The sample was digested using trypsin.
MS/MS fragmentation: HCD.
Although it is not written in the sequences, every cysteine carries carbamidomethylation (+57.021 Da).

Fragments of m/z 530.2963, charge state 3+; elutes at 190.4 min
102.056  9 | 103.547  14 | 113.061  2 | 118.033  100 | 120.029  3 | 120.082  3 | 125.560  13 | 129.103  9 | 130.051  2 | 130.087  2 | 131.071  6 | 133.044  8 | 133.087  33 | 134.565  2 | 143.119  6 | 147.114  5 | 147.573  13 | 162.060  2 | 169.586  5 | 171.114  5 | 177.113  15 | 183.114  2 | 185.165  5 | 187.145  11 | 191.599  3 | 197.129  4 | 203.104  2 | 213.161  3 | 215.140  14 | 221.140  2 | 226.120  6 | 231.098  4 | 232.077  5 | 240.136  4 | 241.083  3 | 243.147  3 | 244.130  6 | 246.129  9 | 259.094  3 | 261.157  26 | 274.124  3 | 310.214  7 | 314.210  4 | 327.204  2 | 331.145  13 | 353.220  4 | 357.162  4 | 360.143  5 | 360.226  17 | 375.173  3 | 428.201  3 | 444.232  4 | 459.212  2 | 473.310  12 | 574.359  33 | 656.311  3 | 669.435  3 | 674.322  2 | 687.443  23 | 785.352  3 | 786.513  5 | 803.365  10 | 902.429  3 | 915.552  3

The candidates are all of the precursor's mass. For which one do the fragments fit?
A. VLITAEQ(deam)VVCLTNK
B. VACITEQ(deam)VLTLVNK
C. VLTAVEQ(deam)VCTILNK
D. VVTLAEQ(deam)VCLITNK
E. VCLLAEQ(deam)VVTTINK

The answer is B, VACITEQ(deam)VLTLVNK.

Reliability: 99%
Fragment annotation: 102.056: imm(E), 129.103: y1-H2O, 130.087: y1-NH3, 133.044: imm(C(cam)), 143.119: a2, 147.114: y1, 171.114: b2, 243.147: y2-H2O, 244.130: y2-NH3, 261.157: y2, 314.210: int. VLT, 327.204: int. LVN, 331.145: b3, 357.162: int. CIT-H2O, 360.143: int. TEQ(deam), 360.226: y3, 375.173: int. CIT, 444.232: b4, 459.212: int. TEQ(deam)V, 473.310: y4, 574.359: y5, 656.311: b6-H2O, 669.435: y6-H2O, 674.322: b6, 687.443: y6, 785.352: b7-H2O, 786.513: y7, 803.365: b7, 902.429: b8, 915.552: y8